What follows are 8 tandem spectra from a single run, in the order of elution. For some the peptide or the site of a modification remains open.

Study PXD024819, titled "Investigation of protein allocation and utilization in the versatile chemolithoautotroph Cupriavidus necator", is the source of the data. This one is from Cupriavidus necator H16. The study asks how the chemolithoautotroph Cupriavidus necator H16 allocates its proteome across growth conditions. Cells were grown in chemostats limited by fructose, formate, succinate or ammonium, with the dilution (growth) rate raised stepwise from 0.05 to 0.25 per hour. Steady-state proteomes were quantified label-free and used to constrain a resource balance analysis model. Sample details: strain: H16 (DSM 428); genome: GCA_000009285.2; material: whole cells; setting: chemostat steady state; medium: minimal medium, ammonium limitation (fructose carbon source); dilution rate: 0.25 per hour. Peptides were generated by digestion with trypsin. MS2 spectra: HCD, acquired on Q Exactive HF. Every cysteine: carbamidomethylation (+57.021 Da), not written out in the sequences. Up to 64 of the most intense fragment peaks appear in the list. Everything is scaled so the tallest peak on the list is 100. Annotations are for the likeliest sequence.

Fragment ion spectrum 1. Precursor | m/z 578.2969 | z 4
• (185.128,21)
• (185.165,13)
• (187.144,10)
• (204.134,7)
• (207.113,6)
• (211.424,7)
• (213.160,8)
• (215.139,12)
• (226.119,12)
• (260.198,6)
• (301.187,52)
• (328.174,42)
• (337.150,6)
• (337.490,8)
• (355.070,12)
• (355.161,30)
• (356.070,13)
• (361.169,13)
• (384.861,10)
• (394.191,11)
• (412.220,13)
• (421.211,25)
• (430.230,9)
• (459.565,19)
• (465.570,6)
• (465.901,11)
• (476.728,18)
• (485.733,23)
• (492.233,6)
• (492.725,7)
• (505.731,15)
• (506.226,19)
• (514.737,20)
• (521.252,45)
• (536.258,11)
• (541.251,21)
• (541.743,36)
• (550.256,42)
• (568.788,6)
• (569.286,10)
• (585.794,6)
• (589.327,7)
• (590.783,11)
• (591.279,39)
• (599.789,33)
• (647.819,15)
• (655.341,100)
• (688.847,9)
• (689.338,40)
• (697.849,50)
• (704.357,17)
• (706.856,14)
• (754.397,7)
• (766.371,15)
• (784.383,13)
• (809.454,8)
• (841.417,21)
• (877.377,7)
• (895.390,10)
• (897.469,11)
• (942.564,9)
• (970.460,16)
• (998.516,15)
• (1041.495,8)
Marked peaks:
204.134: y2
301.187: y3
430.230: y4
655.341: y6
328.174: y6²⁺
784.383: y7
897.469: y8
998.516: y9
514.737: b10²⁺
550.256: b11²⁺
599.789: b12²⁺
706.856: b14²⁺
412.220: y4-H2O
766.371: y7-H2O
505.731: b10-H2O²⁺
506.226: b10-NH3²⁺
541.743: b11-NH3²⁺
590.783: b12-H2O²⁺
591.279: b12-NH3²⁺
647.819: b13-NH3²⁺
697.849: b14-H2O²⁺
754.397: b15-H2O²⁺
185.165: int VI-CO
187.144: int IT-CO
213.160: int VI
215.139: int IT
226.119: int PQ
337.150: int EPQ-H2O
355.161: int EPQ
Peptide call: QSGGRGQYGHAVITLEPQEPGK picked at isotope +1
Match confidence: 90%
Not ruled out: none in contention

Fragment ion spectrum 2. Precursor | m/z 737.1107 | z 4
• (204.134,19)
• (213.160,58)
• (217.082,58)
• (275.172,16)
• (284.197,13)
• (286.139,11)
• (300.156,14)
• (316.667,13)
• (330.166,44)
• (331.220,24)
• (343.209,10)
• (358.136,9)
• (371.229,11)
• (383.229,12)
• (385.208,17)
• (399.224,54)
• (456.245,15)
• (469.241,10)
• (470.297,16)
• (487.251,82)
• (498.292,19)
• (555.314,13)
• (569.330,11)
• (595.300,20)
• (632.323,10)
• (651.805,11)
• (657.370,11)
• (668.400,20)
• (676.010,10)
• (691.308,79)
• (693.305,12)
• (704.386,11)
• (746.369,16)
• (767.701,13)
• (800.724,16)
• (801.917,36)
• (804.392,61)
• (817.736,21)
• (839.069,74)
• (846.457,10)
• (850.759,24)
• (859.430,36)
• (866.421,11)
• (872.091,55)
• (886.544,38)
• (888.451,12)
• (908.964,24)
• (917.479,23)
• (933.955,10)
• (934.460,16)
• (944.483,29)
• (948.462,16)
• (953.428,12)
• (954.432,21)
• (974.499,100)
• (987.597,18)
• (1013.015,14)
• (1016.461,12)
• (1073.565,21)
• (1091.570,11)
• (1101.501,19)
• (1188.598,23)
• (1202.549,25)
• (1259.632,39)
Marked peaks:
331.220: y2
632.323: y4
316.667: y4²⁺
595.300: y9²⁺
801.917: y13²⁺
859.430: y14²⁺
908.964: y15²⁺
944.483: y16²⁺
1013.015: y17²⁺
767.701: y19³⁺
800.724: y20³⁺
839.069: y21³⁺
872.091: y22³⁺
217.082: b2
330.166: b3
691.308: b13-NH3²⁺
286.139: int AVN[+0.9840]
Peptide call: TDLVDVM[+15.9949]EHAVN[+0.9840]GKLDSIELDWDRR picked at isotope +2
Match confidence: 75%
Not ruled out: none in contention

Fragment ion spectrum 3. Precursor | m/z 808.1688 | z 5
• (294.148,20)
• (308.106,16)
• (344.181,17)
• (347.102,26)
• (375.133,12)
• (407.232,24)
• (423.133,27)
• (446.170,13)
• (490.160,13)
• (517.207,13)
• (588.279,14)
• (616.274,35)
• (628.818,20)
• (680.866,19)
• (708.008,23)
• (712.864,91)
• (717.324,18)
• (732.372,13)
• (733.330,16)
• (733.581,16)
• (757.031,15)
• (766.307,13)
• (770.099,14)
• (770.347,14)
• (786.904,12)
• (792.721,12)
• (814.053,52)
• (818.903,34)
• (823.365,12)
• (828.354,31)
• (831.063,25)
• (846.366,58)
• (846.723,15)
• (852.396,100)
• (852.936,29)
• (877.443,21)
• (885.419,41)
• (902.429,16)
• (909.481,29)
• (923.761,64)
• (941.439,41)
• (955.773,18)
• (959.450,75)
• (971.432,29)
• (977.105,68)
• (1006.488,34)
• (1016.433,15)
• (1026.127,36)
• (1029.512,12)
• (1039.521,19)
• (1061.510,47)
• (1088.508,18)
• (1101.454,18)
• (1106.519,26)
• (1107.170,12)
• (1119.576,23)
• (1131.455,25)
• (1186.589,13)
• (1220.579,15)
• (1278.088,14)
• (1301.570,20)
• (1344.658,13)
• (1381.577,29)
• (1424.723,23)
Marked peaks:
294.148: y2
407.232: y3
877.443: y7
1006.488: y8
1119.576: y9
628.818: y10²⁺
1424.723: y12
712.864: y12²⁺
818.903: y14²⁺
1061.510: y18²⁺
708.008: y18³⁺
757.031: y19³⁺
1220.579: y21²⁺
814.053: y21³⁺
1278.088: y22²⁺
852.396: y22³⁺
885.419: y23³⁺
923.761: y24³⁺
977.105: y25³⁺
1026.127: y26³⁺
517.207: b5
616.274: b6
717.324: b7
846.366: b8
959.450: b9
1106.519: b10
1381.577: b12
680.866: y12-CH4SO²⁺
786.904: y14-CH4SO²⁺
1029.512: y18-CH4SO²⁺
828.354: b8-H2O
941.439: b9-H2O
1088.508: b10-H2O
588.279: a6
308.106: int FC
344.181: int TEL
347.102: int GCE
375.133: int CDV
423.133: int FCD
446.170: int GCEV
490.160: int CDVD
Peptide call: GLGCEVTELFCDVDGNFPNHHPDPAHIENLQDLM[+15.9949]K picked at isotope +2
Match confidence: 99%
Not ruled out: none in contention

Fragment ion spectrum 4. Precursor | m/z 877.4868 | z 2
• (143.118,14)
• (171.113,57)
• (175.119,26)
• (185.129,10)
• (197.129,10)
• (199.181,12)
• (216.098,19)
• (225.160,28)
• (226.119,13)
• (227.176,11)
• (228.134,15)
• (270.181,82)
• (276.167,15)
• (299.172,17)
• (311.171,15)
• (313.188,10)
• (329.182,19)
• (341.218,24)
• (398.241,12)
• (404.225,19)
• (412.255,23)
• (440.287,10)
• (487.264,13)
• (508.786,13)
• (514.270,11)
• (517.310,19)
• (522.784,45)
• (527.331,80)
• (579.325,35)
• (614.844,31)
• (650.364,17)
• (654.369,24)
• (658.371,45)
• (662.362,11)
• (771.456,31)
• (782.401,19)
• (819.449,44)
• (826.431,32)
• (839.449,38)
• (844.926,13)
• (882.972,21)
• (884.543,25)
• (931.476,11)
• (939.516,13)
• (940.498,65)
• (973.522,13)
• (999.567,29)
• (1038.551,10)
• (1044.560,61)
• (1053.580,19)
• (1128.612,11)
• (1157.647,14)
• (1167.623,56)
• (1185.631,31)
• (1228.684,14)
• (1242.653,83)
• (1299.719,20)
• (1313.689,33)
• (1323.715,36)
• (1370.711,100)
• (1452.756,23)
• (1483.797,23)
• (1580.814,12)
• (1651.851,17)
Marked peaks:
175.119: y1
527.331: y5
658.371: y6
771.456: y7
884.543: y8
999.567: y9
1128.612: y10
1185.631: y11
1242.653: y12
1313.689: y13
1370.711: y14
1483.797: y15
171.113: b2
270.181: b3
440.287: b5
1167.623: y11-H2O
143.118: a2
185.129: int LA
199.181: int LL-CO
227.176: int LL
299.172: int LGAG
341.218: int AVLG
Peptide call: VAVLGAGGEDLLMPLAAR picked at isotope +1
Match confidence: 99%
Not ruled out: none in contention

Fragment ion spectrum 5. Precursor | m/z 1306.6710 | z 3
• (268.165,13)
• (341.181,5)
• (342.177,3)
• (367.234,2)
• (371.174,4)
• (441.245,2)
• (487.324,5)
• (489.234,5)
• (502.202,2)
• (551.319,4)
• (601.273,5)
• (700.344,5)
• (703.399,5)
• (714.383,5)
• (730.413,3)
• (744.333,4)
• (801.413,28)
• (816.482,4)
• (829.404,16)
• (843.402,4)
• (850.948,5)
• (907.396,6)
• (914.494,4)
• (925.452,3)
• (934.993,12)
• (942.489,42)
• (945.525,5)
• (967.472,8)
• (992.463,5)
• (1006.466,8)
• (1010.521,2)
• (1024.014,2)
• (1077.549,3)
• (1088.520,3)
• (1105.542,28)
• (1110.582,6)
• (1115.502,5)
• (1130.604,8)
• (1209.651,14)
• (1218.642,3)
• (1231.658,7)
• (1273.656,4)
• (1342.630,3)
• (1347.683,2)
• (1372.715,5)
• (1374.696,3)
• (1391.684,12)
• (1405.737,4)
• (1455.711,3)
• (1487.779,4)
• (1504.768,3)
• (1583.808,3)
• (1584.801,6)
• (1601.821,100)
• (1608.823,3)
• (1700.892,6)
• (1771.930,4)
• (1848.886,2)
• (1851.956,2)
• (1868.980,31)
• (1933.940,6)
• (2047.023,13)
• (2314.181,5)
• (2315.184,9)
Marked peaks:
487.324: y4
703.399: y6
816.482: y7
945.525: y8
1130.604: y10
1231.658: y11
1391.684: y12
1504.768: y13
1601.821: y14
801.413: y14²⁺
1700.892: y15
850.948: y15²⁺
1771.930: y16
1868.980: y17
934.993: y17²⁺
1405.737: y25²⁺
441.245: b5
601.273: b6
700.344: b7
1105.542: b10
1933.940: b17
967.472: b17²⁺
2047.023: b18
1024.014: b18²⁺
2314.181: b21
1583.808: y14-H2O
1584.801: y14-NH3
1851.956: y17-NH3
925.452: b9-NH3
268.165: int PAV
341.181: int PDK
342.177: int VGGQ
371.174: int PIC
489.234: int LYPD
551.319: int PDKPI
714.383: int PDKPIY
2315.184: b21 isotope
Peptide call: VVGGQCVELYPDKPIYDIPAVPICTGQELTDNLLK picked at isotope +3
Match confidence: 99%
Not ruled out: none in contention

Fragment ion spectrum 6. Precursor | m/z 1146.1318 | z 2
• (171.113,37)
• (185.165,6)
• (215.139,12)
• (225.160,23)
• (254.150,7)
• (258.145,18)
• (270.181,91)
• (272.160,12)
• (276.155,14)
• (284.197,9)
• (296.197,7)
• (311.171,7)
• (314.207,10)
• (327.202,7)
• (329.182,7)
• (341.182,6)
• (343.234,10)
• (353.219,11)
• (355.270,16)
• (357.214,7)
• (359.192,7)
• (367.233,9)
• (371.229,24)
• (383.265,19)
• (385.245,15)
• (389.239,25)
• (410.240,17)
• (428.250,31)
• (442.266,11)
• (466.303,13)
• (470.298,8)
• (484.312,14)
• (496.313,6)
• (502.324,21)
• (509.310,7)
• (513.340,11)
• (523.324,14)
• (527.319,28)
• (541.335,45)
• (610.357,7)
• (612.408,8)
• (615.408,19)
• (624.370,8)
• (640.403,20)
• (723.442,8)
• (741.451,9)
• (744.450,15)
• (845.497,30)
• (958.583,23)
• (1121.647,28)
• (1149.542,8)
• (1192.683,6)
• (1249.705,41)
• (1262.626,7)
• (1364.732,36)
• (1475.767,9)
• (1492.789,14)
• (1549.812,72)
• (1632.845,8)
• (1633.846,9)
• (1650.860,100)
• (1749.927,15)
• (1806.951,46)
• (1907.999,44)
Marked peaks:
276.155: y2
389.239: y3
502.324: y4
615.408: y5
744.450: y6
845.497: y7
958.583: y8
1121.647: y9
1192.683: y10
1249.705: y11
1364.732: y12
1492.789: y13
1549.812: y14
1650.860: y15
1749.927: y16
1806.951: y17
1907.999: y18
171.113: b2
270.181: b3
383.265: b4
484.312: b5
541.335: b6
640.403: b7
741.451: b8
258.145: y2-H2O
371.229: y3-H2O
1475.767: y13-NH3
1632.845: y15-H2O
1633.846: y15-NH3
466.303: b5-H2O
523.324: b6-H2O
723.442: b8-H2O
355.270: a4
513.340: a6
612.408: a7
215.139: int IT
254.150: int ITG-H2O
272.160: int ITG
284.197: int AVI
296.197: int VIT-H2O
314.207: int VIT
359.192: int TGVT
385.245: int AVIT
Peptide call: VAVITGVTGQDGAYLTELLLEK picked at isotope +1
Match confidence: 99%
Not ruled out: none in contention

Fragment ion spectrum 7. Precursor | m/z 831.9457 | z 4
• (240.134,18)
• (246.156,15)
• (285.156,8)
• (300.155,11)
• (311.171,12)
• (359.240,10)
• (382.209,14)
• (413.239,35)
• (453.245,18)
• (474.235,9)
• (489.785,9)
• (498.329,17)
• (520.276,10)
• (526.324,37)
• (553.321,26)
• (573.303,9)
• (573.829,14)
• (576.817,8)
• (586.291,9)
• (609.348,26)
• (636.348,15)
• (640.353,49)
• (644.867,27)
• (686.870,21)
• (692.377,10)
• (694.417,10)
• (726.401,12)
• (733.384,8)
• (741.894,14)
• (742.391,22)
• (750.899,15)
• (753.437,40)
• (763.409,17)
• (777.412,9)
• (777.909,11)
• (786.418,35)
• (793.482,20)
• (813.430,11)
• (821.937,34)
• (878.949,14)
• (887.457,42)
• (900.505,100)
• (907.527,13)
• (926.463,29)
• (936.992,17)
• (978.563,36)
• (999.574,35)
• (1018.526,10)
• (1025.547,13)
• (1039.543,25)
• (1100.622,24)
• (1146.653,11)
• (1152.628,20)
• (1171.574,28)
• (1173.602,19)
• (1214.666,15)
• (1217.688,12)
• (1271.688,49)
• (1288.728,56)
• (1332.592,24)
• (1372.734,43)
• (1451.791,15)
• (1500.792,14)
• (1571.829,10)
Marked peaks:
246.156: y2
359.240: y3
553.321: y5
640.353: y6
753.437: y7
900.505: y8
999.574: y9
1100.622: y10
1214.666: y11
1271.688: y12
636.348: y12²⁺
1372.734: y13
686.870: y13²⁺
1500.792: y14
750.899: y14²⁺
1571.829: y15
786.418: y15²⁺
821.937: y16²⁺
887.457: y17²⁺
936.992: y18²⁺
1018.526: y19²⁺
1173.602: y23²⁺
413.239: b4
526.324: b5
694.417: b7
793.482: b8
907.527: b9
978.563: b10
1146.653: b12
1217.688: b13
1288.728: b14
1451.791: b15
741.894: y14-H2O²⁺
742.391: y14-NH3²⁺
777.412: y15-H2O²⁺
777.909: y15-NH3²⁺
813.430: y16-NH3²⁺
878.949: y17-NH3²⁺
498.329: a5
240.134: int APA
285.156: int AVN
300.155: int GIE
311.171: int APAA
382.209: int PAVN
453.245: int PAVNA
474.235: int PAAAY
573.303: int PAAAYV
Peptide call: LGIELPAVNAPAAAYVMAAQTGNTVFLSGHIAR picked at isotope +1
Match confidence: 99%
Not ruled out: none in contention

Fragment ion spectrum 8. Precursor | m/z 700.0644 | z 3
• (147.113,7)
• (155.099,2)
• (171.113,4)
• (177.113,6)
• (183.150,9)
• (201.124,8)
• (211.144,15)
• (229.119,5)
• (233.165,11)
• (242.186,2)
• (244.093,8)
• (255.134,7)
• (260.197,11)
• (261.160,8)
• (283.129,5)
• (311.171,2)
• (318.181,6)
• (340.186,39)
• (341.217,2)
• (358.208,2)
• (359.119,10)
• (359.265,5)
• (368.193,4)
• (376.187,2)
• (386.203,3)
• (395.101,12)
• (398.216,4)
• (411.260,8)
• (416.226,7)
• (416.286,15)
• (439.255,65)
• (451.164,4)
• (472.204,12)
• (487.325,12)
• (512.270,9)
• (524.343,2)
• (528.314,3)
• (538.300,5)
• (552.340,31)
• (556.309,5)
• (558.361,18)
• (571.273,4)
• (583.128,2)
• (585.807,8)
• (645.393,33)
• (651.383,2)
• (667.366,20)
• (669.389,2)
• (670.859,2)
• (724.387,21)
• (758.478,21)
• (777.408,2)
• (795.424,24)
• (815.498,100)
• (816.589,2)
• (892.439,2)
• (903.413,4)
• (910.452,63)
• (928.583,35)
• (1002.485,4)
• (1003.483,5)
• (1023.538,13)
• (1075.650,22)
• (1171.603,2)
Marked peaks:
147.113: y1
260.197: y2
359.265: y3
416.286: y4
487.325: y5
558.361: y6
645.393: y7
758.478: y8
815.498: y9
928.583: y10
1075.650: y11
211.144: b2
340.186: b3
439.255: b4
552.340: b5
667.366: b6
724.387: b7
795.424: b8
910.452: b9
1023.538: b10
242.186: y2-H2O
777.408: b8-H2O
892.439: b9-H2O
183.150: a2
411.260: a4
524.343: a5
171.113: int LG
201.124: int LS
229.119: int EV
233.165: int IF-CO
244.093: int DGA
261.160: int IF
318.181: int FLG
341.217: int AGVL
359.119: int DGAD
376.187: int DIF
Peptide call: [+26.0157]-LAEVIDGADIFLGLSAAGVLK
Match confidence: 90%
Not ruled out: none in contention